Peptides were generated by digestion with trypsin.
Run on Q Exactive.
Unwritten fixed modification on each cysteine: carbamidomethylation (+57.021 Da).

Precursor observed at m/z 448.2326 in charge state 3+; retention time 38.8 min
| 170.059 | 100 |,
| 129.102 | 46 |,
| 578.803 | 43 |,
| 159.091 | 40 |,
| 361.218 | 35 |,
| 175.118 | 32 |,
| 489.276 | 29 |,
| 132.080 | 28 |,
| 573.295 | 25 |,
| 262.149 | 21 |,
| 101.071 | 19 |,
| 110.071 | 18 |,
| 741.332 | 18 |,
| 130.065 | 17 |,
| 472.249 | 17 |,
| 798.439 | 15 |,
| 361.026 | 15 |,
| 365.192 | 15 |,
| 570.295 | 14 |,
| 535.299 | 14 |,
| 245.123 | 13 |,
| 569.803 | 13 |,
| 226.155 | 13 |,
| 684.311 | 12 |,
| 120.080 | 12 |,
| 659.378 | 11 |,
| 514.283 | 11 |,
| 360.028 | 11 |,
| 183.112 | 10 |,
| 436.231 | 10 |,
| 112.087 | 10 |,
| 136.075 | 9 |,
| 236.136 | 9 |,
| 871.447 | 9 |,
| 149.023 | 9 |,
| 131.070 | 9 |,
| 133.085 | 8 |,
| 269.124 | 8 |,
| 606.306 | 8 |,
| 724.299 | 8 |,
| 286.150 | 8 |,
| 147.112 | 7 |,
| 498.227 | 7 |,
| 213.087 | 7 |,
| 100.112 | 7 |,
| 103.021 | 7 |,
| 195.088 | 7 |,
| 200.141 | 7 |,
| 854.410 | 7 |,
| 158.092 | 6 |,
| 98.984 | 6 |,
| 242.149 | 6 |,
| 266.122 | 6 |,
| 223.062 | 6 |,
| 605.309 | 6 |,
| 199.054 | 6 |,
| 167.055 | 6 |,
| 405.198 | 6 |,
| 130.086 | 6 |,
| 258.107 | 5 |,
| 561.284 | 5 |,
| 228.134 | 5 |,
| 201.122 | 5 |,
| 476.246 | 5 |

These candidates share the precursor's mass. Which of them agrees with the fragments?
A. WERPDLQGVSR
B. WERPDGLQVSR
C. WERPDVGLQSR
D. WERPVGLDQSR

The answer is B, WERPDGLQVSR. Matching b and y ions: 9 for A, 12 for B, 8 for C and 6 for D.

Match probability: 99%
Matched peaks:
- immonium Q, 101.071
- immonium R-NH3, 112.087
- y1-NH3, 158.092
- immonium W, 159.091
- y1, 175.118
- y4-H2O++, 236.136
- y2-NH3, 245.123
- y2, 262.149
- y3, 361.218
- y8++, 436.231
- y4-NH3, 472.249
- y4, 489.276
- internal ERPD, 498.227
- y9++, 514.283
- y10-H2O++, 569.803
- y10-NH3++, 570.295
- y10++, 578.803
- y6, 659.378
- b5, 684.311
- b6-NH3, 724.299
- b6, 741.332
- b7, 854.410
- y8, 871.447
Apparently also in the isolation window: HGAVLGVQEVPKPDVSR, 4+, precursor 447.75. Ions: b2 195.088, b3 266.122, b4 365.192, y4 476.246, b6 535.299, y5 573.295, y7 798.439